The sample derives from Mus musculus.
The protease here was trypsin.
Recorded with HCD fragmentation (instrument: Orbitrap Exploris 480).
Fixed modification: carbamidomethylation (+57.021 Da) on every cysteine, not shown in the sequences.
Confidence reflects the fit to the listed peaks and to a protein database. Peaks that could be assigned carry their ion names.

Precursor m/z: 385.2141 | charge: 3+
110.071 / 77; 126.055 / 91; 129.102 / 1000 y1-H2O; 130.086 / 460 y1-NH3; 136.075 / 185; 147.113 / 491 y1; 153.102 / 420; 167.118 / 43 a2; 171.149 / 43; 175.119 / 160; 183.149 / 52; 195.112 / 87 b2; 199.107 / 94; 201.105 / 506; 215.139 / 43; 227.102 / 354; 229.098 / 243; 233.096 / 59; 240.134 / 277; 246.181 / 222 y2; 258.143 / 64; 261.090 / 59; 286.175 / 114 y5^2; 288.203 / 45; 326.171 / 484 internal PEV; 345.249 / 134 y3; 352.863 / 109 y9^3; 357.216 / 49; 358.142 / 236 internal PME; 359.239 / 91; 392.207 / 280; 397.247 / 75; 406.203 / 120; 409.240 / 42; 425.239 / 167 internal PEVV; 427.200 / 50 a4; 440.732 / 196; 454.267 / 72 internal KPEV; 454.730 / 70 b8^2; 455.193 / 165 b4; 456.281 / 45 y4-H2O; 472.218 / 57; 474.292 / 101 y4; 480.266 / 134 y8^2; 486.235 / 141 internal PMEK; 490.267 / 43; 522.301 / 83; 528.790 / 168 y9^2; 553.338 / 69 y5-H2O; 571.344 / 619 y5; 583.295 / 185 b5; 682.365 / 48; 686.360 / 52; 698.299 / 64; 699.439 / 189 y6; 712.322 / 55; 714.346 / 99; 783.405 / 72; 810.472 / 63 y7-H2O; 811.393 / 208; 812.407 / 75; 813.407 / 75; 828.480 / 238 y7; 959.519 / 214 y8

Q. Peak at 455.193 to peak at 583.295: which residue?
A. Observed 128.102, residue mass 128.095, matched to lysine (K).

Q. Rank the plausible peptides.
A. PPMEKPEVVK
Confidence: 99%
Other contenders: none